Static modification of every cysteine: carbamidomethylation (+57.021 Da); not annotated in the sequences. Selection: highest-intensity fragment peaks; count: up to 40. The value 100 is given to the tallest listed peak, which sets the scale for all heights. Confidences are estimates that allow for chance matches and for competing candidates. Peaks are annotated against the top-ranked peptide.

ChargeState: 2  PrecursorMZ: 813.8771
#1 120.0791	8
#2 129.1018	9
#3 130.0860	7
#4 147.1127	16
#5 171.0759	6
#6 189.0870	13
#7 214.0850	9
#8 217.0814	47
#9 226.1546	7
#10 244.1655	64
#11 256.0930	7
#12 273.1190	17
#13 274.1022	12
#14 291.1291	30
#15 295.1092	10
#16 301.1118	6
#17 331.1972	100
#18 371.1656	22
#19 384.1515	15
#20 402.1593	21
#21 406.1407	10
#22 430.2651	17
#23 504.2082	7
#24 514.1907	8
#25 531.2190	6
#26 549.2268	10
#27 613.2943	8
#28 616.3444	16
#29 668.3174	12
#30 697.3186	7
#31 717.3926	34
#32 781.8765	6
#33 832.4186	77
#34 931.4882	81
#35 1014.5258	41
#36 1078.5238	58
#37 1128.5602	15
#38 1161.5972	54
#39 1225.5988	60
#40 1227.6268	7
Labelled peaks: {"y1": 147.11, "y2": 244.17, "y3": 331.20, "y4": 430.27, "y5": 616.34, "y6": 717.39, "y7": 832.42, "y8": 931.49, "y9": 1078.52, "y10": 1225.60, "y10²⁺": 613.29, "b2": 217.08, "b3": 274.10, "b4": 402.16, "b5": 549.23, "y1-H2O": 129.10, "y1-NH3": 130.09, "y2-H2O": 226.15, "y9-CH4SO": 1014.53, "y10-CH4SO": 1161.60, "y11-H2O²⁺": 668.32, "y12-NH3²⁺": 697.32, "b3-H2O": 256.09, "b4-H2O": 384.15, "b5-H2O": 531.22, "a2": 189.09, "precursor-CH4SO²⁺": 781.88, "int(FM(ox))": 295.11, "int(DGQ)": 301.11, "immonium F": 120.08}
First choice: TDGQFM(ox)VDTWVSPK, high
Chemical formula: C72H107N17O24S | Calculated mass: 1625.7396 Da | Error: +0.1 ppm | Intensity explained: 86% | Cleavages seen: 12 of 13 | Protein's organism: Sordaria macrospora | Observed mass: 1625.740 Da | Order not shown by the fragments: T1-D2

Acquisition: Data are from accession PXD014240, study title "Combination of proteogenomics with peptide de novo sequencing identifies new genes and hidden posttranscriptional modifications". Taxon: Sordaria macrospora. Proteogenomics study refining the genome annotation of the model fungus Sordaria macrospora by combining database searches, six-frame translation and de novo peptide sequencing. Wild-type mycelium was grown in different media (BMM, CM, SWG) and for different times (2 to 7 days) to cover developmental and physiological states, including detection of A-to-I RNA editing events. Proteins were subjected to digestion with trypsin.